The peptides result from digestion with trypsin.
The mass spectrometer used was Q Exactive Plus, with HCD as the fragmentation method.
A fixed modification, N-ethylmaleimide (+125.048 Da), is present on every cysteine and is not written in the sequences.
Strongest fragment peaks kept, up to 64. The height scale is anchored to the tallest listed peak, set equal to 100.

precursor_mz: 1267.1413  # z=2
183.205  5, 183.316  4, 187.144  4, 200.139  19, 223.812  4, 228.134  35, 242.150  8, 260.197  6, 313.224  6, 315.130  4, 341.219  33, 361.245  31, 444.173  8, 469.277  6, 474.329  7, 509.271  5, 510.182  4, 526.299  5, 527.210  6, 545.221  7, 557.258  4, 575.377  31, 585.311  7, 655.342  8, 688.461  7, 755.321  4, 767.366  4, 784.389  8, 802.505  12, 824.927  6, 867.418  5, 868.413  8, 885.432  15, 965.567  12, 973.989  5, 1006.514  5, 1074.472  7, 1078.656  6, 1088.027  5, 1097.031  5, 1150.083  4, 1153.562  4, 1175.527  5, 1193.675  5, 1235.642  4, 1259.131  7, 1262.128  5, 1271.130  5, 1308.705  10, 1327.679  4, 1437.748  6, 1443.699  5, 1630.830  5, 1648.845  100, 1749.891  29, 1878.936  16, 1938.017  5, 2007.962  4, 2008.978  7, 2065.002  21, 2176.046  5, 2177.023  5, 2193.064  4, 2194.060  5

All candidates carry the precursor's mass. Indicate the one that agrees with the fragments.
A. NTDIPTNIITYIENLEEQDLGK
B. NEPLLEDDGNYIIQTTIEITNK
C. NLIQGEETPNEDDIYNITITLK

NLIQGEETPNEDDIYNITITLK, listed as C. Looking at matched b and y ions, we get 0 for A, 0 for B and 26 for C.

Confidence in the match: 99%
Assignments:
- 200.139: a2
- 228.134: b2
- 242.150: internal IQ
- 260.197: y2
- 313.224: a3
- 315.130: internal QGE
- 341.219: b3
- 361.245: y3
- 444.173: internal QGEE
- 469.277: b4
- 474.329: y4
- 509.271: b5-NH3
- 526.299: b5
- 575.377: y5
- 655.342: b6
- 688.461: y6
- 784.389: b7
- 802.505: y7
- 824.927: y14 2+
- 867.418: b8-H2O
- 868.413: b8-NH3
- 885.432: b8
- 965.567: y8
- 1078.656: y9
- 1088.027: y19-H2O 2+
- 1097.031: y19 2+
- 1193.675: y10
- 1308.705: y11
- 1437.748: y12
- 1630.830: y14-H2O
- 1648.845: y14
- 1749.891: y15
- 1878.936: y16
- 2007.962: y17
- 2008.978: y17 13C
- 2065.002: y18
- 2176.046: y19-NH3
- 2193.064: y19
- 2194.060: y19 13C